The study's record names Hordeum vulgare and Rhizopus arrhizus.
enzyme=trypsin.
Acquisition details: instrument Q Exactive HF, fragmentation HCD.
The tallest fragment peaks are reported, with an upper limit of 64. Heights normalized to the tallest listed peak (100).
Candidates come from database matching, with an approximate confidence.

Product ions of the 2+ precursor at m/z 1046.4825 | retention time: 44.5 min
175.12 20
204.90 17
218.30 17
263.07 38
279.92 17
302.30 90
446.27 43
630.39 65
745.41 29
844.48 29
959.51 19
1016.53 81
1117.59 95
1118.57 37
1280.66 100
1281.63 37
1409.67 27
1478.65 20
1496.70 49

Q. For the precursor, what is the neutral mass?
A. 2090.950 Da, calculated as (m/z − 1.00728) × 2.

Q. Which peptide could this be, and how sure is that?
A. VSFDM[Oxidation]SEYTGDVDALGTLR
Posterior probability: 99%

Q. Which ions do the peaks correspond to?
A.
y(1) 175.12
y(4) 446.27
y(6) 630.39
y(7) 745.41
y(8) 844.48
y(9) 959.51
y(10) 1016.53
y(11) 1117.59
y(12) 1280.66
y(13) 1409.67
y(14) 1496.70
int DM[Oxidation] 263.07

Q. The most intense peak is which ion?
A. Peak m/z 1280.66 -> y(12): the last 12 residues (YTGDVDALGTLR), charge 1+.

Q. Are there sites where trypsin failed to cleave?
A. None were missed.

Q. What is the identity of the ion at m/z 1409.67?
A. For m/z 1409.67, the assignment is y(13): the last 13 residues (EYTGDVDALGTLR), charge 1+.